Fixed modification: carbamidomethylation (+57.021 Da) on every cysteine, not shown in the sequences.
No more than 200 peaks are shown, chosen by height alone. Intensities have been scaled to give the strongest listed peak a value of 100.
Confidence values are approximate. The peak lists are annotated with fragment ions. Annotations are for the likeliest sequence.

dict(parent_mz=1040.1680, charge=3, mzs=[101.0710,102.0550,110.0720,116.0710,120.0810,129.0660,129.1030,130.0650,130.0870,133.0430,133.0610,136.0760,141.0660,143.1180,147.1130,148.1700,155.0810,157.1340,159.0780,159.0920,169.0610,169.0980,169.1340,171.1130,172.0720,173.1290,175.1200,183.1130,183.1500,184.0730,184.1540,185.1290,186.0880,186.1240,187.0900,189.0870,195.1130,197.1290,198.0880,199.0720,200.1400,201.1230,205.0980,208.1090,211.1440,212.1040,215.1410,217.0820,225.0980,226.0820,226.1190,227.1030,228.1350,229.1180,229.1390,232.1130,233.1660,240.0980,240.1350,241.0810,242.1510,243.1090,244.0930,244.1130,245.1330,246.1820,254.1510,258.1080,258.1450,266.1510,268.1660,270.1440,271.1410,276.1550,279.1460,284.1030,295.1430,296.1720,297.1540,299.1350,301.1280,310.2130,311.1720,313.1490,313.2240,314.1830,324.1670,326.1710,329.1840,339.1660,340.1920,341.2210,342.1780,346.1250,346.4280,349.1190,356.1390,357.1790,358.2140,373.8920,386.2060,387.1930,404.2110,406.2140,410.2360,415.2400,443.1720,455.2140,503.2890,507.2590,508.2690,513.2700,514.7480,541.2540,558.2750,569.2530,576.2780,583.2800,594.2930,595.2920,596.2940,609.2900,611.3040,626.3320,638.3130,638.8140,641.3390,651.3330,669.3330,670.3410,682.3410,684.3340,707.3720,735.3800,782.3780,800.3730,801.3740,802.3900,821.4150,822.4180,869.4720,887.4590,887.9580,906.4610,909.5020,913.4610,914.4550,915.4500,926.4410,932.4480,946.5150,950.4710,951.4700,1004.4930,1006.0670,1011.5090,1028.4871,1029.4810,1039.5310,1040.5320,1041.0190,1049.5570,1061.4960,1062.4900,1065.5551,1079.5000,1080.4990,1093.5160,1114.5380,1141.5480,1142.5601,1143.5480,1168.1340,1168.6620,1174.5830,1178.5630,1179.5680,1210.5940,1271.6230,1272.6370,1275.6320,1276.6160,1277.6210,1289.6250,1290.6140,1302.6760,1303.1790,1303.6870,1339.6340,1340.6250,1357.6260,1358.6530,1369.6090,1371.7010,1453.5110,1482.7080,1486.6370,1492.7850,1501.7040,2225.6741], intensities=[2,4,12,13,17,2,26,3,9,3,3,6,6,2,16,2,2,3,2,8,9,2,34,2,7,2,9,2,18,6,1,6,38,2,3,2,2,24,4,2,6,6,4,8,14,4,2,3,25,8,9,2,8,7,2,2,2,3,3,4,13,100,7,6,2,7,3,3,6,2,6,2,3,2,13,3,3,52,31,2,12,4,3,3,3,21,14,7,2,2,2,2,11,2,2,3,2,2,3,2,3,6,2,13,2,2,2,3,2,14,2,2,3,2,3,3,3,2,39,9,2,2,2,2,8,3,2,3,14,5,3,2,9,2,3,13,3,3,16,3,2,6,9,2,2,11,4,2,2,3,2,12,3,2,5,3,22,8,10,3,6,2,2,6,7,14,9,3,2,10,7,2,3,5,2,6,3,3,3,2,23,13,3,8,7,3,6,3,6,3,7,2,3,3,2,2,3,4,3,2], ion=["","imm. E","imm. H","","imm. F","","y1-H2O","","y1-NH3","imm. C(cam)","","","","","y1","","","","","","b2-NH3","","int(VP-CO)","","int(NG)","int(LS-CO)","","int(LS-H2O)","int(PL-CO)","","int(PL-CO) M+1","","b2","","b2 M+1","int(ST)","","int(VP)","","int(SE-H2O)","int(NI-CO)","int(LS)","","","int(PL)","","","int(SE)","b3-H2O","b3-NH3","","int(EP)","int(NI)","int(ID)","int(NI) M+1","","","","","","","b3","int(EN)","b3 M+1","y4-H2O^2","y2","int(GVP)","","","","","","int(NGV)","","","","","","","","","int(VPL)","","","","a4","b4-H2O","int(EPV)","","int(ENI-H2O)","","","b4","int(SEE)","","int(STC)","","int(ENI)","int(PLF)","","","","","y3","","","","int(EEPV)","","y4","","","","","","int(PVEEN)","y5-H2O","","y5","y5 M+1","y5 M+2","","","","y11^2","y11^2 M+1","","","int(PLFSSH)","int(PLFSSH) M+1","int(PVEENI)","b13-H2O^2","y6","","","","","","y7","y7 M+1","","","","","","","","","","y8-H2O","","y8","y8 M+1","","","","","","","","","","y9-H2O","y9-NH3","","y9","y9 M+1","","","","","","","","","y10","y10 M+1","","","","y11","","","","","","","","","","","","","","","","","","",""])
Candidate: ANGVPLFSSHM[Oxidation]IDLSEEPVEENISTCVK - secure, 99%
Monoisotopic mass: 3117.4635 Da | Precursor error: +6.0 ppm | Bonds covered: 14 of 27 | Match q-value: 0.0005 | Source protein: Fructose-bisphosphate aldolase (fba, P53444) | Position in protein: 135-162 | Stretches of unproven order: A1-N2, P5-E17

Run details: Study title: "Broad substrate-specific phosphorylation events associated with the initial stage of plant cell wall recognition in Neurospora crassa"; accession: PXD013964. The sample comes from Neurospora crassa. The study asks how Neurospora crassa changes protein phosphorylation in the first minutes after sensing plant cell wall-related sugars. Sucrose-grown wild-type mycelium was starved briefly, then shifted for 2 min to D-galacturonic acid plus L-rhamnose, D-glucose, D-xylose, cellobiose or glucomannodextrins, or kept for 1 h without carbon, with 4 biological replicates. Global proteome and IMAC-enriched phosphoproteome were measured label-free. Peptides were generated by digestion with trypsin. MS/MS acquired on Q Exactive.